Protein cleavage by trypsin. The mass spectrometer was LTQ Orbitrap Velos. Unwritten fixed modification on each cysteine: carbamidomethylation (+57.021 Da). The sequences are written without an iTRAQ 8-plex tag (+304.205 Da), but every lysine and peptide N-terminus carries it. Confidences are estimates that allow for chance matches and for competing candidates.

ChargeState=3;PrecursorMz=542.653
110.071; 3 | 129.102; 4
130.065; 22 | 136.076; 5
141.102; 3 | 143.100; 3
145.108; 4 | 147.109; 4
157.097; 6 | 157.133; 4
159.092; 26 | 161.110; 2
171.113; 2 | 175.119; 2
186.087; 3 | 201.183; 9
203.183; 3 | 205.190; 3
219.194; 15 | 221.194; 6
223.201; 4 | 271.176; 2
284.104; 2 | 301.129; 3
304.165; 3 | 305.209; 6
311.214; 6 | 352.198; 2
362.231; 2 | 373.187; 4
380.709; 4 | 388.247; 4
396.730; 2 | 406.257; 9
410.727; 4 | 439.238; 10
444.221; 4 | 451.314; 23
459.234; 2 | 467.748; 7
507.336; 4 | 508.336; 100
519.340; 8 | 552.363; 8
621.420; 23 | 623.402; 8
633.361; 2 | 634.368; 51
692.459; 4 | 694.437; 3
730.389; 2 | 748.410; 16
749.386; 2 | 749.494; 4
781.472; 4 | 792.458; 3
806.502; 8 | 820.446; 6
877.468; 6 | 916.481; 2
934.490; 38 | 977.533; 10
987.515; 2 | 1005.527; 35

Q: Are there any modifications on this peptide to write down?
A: The answer is no.

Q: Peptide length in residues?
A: The peptide is 10 residues long.

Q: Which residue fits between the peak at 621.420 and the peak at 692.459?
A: Gap: 71.039 | Match: alanine (A) | Residue mass: 71.037

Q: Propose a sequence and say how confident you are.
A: TLDWGGALGK (0.99)

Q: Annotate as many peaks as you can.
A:
159.092: imm. W
171.113: internal-LG
186.087: internal-GGA
301.129: internal-WGG
305.209: intact tag
311.214: y(3)^2
406.257: b(1)
451.314: y(1)
508.336: y(2)
519.340: b(2)
621.420: y(3)
634.368: b(3)
692.459: y(4)
806.502: y(6)
820.446: b(4)
877.468: b(5)
916.481: b(6)-H2O
934.490: b(6)
977.533: a(7)
987.515: b(7)-H2O
1005.527: b(7)